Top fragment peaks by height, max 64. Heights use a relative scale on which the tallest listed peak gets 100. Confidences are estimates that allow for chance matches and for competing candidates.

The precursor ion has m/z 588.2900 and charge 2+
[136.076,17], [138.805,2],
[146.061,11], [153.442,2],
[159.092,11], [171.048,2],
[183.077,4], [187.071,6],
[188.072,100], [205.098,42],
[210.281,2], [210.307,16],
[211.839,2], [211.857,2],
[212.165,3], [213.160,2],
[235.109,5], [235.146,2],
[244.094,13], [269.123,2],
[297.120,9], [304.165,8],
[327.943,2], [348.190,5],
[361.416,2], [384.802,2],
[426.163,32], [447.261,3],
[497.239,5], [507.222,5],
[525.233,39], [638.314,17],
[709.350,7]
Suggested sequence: (-17.03)-QAGGEVLAYVW
Estimated probability: 99%
PTMs: cyclisation to pyroglutamate on the N-terminus; Chemical formula: C56H78N12O16; Calculated monoisotopic mass: 1174.5659 Da; Bonds covered: 8 of 10; Protein: Small ribosomal subunit protein uS8 (rpsH, P12879); Location: 122-132; Protein's organism: Bacillus subtilis; Neutral mass: 1174.565 Da; Residues the ladder does not order: Q1-A2
Fragment matches:
136.076,immonium Y
159.092,immonium W
183.077,b2
187.071,int. GE
205.098,y1
213.160,int. VL
235.109,int. AY
244.094,int. GGE
269.123,a4
297.120,b4
304.165,y2
348.190,int. LAY
426.163,b5
447.261,int. VLAY
497.239,a6
507.222,b6-18
525.233,b6
638.314,b7
709.350,b8

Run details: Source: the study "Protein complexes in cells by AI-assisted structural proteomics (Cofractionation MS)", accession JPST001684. Source organism: Bacillus subtilis subsp. subtilis str. 168. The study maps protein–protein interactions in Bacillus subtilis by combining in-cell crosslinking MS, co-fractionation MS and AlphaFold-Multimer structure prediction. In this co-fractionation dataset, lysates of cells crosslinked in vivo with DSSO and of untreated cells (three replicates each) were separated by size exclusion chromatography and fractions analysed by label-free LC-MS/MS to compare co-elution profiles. Recorded for this sample: strain: 168. Enzyme: trypsin. What were the spectra measured on? Q Exactive.